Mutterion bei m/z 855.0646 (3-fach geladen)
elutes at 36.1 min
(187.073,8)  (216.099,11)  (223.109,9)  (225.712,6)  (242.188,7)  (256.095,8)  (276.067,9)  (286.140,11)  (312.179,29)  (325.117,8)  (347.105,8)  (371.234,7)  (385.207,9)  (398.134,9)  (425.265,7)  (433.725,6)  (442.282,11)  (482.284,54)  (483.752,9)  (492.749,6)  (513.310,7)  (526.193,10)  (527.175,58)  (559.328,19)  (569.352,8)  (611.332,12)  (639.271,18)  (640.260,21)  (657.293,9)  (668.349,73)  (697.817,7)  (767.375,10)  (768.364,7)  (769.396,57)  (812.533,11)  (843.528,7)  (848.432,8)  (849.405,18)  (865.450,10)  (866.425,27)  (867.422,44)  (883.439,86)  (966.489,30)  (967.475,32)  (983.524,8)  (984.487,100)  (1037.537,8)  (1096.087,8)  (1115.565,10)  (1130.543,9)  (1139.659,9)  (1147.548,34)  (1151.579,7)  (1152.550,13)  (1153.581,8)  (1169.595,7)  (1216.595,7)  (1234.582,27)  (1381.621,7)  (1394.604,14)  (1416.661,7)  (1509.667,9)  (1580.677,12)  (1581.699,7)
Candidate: QGDNELKVVADC[+57.0215]SYTNTGEGLHR
ID confidence: 0.90
Modified residues: carbamidomethylation on C12; Formula: C105H167N33O40S; Theoretical neutral mass: 2562.1769 Da; Intensity explained: 85%; Neutral mass: 2562.172 Da
Explained peaks:
(187.073,8)[int. AD]  (216.099,11)[int. TN]  (223.109,9)[unknown]  (225.712,6)[unknown]  (242.188,7)[int. LK]  (256.095,8)[unknown]  (276.067,9)[int. DC[+57.0215]]  (286.140,11)[int. VAD]  (312.179,29)[y(2)]  (325.117,8)[unknown]  (347.105,8)[int. ADC[+57.0215]]  (371.234,7)[unknown]  (385.207,9)[y(7)++]  (398.134,9)[b(4)-NH3]  (425.265,7)[y(3)]  (433.725,6)[b(8)-H2O++]  (442.282,11)[unknown]  (482.284,54)[y(4)]  (483.752,9)[b(9)-NH3++]  (492.749,6)[y(9)++]  (513.310,7)[unknown]  (526.193,10)[b(5)-H2O]  (527.175,58)[b(5)-NH3]  (559.328,19)[unknown]  (569.352,8)[unknown]  (611.332,12)[y(5)]  (639.271,18)[b(6)-H2O]  (640.260,21)[b(6)-NH3]  (657.293,9)[b(6)]  (668.349,73)[y(6)]  (697.817,7)[y(12)++]  (767.375,10)[b(7)-H2O]  (768.364,7)[b(7)-NH3]  (769.396,57)[y(7)]  (812.533,11)[unknown]  (843.528,7)[unknown]  (848.432,8)[unknown]  (849.405,18)[prec-NH3+++]  (865.450,10)[unknown]  (866.425,27)[b(8)-H2O]  (867.422,44)[b(8)-NH3]  (883.439,86)[y(8)]  (966.489,30)[b(9)-NH3]  (967.475,32)[y(9)-NH3]  (983.524,8)[b(9)]  (984.487,100)[y(9)]  (1037.537,8)[b(10)-NH3]  (1096.087,8)[unknown]  (1115.565,10)[unknown]  (1130.543,9)[y(10)-NH3]  (1139.659,9)[unknown]  (1147.548,34)[y(10)]  (1151.579,7)[b(11)-H2O]  (1152.550,13)[b(11)-NH3]  (1153.581,8)[unknown]  (1169.595,7)[b(11)]  (1216.595,7)[y(11)-H2O]  (1234.582,27)[y(11)]  (1381.621,7)[unknown]  (1394.604,14)[y(12)]  (1416.661,7)[b(13)]  (1509.667,9)[y(13)]  (1580.677,12)[y(14)]  (1581.699,7)[unknown]

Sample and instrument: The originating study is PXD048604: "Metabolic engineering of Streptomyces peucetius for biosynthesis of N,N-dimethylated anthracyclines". organism=Streptomyces peucetius subsp. caesius. Enzyme: trypsin. Run on Q Exactive HF, fragmented with HCD.